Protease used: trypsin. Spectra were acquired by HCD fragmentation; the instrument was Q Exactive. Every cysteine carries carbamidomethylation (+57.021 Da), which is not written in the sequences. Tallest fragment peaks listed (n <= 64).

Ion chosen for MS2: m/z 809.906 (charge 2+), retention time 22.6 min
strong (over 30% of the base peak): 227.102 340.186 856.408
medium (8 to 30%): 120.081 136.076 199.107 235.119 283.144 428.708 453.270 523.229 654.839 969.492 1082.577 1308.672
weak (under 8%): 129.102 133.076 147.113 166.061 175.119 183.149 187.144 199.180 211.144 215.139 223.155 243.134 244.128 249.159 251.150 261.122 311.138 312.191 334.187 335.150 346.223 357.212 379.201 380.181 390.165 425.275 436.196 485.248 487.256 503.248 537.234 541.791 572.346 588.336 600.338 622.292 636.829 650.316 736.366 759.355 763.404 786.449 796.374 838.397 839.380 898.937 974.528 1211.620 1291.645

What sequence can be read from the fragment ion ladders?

In neutral form, the 2+ precursor at m/z 809.906 has a mass of 1617.797 Da.

Here is the y series, read from the C-terminus and starting from water plus a proton (19.018):
y1 175.119: +156.101 = R
y2 335.150: +160.031 = C(+57.02)
y3 436.196: +101.046 = T
y4 523.229: +87.033 = S
y5 622.292: +99.063 = V
y6 759.355: +137.063 = H
y7 856.408: +97.053 = P
y8 969.492: +113.084 = L/I
y9 1082.577: +113.085 = L/I
y10 1211.620: +129.043 = E
y11 1308.672: +97.052 = P
Taking the last y ion from MH+ leaves 310.13 = possibly F + Y (order not shown)

b series, N-terminal residue first, counted from a proton (1.007):
b2 311.138: +310.131 = possibly F + Y (order not shown)
b4 537.234: +226.096 = possibly E + P (order not shown)
b5 650.316: +113.082 = L/I
b6 763.404: +113.088 = L/I

The steps fix (310.131 Da)PELLPHVSTCR, where a mass stands for residues that they leave open. Any L could be I.

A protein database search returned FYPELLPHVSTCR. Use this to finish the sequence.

FY weighs 310.132, for the gap of 310.131.
Whole peptide: calculated 1617.797 Da, measured 1617.797.

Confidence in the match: 99%
What each peak is: y7 = 856.408, internal PEL = 340.186, internal PE = 227.102, y11 = 1308.672, a2 = 283.144, imm Y = 136.076, y11++ = 654.839, y8 = 969.492, imm F = 120.081, y7++ = 428.708, y9 = 1082.577, y4 = 523.229, internal PELL = 453.270, internal PE-CO = 199.107, internal PH = 235.119, y6 = 759.355, y5 = 622.292, y10 = 1211.620, b2 = 311.138, y1 = 175.119, y7-NH3 = 839.380, y6++ = 380.181, b5 = 650.316, internal PHV = 334.187, internal EL-CO = 215.139, y9++ = 541.791, b4 = 537.234, y7-H2O = 838.397, internal YPE = 390.165, internal EL = 243.134, y8++ = 485.248, y3 = 436.196, y12++ = 736.366, internal YPEL = 503.248, internal LP-CO = 183.149, internal YP = 261.122, b6 = 763.404, y11-NH3 = 1291.645, y2 = 335.150, internal LP = 211.144